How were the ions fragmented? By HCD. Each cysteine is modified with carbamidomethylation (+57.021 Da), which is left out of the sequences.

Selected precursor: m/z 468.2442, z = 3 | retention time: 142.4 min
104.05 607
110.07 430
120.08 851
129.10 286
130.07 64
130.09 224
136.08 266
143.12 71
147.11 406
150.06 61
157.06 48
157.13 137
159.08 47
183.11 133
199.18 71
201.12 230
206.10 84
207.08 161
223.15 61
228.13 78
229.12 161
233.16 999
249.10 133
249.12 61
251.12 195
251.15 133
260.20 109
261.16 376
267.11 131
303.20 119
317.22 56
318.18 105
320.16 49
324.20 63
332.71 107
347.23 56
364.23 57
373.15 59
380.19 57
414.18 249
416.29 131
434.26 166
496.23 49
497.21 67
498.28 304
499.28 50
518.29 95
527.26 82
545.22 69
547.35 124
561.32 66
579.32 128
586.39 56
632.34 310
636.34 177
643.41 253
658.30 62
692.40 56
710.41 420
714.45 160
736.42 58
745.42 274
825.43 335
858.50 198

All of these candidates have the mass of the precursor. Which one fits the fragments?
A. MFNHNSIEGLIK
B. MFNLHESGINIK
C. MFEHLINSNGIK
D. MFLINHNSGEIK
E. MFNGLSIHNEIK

Best fit: C

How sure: 0.99
Assigned peaks:
- y1, 147.11
- y2, 260.20
- y3, 317.22
- y5, 518.29
- y6, 632.34
- y7, 745.42
- y8, 858.50
- y9++, 498.28
- y11++, 636.34
- b4, 545.22
- b5, 658.30
- y1-H2O, 129.10
- y1-NH3, 130.09
- a2, 251.12
- HLI internal, 364.23
- NSNG internal, 373.15
- EHL internal, 380.19
- FEH internal, 414.18
- FEHL internal, 527.26
- imm M, 104.05
- imm H, 110.07
- imm F, 120.08